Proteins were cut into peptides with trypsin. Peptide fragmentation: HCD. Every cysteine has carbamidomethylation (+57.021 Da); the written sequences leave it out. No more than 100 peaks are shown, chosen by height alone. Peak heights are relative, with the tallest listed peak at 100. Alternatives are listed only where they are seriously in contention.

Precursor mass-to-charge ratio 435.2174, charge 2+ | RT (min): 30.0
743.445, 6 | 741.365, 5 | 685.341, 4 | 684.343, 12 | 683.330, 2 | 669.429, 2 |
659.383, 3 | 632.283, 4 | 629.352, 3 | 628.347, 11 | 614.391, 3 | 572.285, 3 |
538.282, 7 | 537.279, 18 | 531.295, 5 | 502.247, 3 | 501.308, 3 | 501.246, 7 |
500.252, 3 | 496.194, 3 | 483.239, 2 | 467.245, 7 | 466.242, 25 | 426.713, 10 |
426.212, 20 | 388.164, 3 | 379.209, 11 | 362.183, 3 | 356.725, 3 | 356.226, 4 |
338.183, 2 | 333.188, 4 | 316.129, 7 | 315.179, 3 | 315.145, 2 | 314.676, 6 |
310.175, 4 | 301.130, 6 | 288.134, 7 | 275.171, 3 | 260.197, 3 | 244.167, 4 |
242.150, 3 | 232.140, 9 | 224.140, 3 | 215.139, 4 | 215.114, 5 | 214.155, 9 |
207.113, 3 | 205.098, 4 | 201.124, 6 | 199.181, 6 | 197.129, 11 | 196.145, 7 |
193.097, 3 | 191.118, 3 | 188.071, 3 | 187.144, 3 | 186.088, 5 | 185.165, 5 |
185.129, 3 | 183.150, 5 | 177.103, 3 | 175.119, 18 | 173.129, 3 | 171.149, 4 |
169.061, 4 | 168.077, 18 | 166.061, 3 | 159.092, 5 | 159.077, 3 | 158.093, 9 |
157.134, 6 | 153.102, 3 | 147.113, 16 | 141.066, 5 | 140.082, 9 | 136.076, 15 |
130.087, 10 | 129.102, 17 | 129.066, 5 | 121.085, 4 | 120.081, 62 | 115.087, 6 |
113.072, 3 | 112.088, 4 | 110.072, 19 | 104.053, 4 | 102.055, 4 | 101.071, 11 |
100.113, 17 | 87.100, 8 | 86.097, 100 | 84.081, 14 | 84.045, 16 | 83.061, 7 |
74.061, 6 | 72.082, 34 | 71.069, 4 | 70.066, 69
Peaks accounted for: 175.119 (y1 +R) | 232.140 (y2 +G) | 379.209 (y3 +F) | 466.242 (y4 +S) | 537.279 (y5 +A) | 684.343 (y6 +F) | 741.365 (y7 +G) | 186.088 (b2 +QG) | 215.114 (y2-NH3) | 362.183 (y3-NH3) | 168.077 (b2-H2O) | 169.061 (b2-NH3) | 315.145 (b3-H2O) | 316.129 (b3-NH3) | 101.071 (a1) | 158.093 (a2) | 426.212 (p-H2O++) | 84.045 (imm(Q-NH3)) | 112.088 (imm(R-NH3)) | 120.081 (imm(F)) | 121.085 (imm(F) isotope) | 426.713 (p-H2O++ isotope) | 467.245 (y4 isotope) | 538.282 (y5 isotope) | 685.341 (y6 isotope)
Peptide candidates:
- QGFASFGR: 99%
PTMs: none; Chemical formula: C39H56N12O11; Error: +1.3 ppm; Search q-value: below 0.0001; Measured neutral mass: 868.420 Da; Order not fixed by the main ion series: none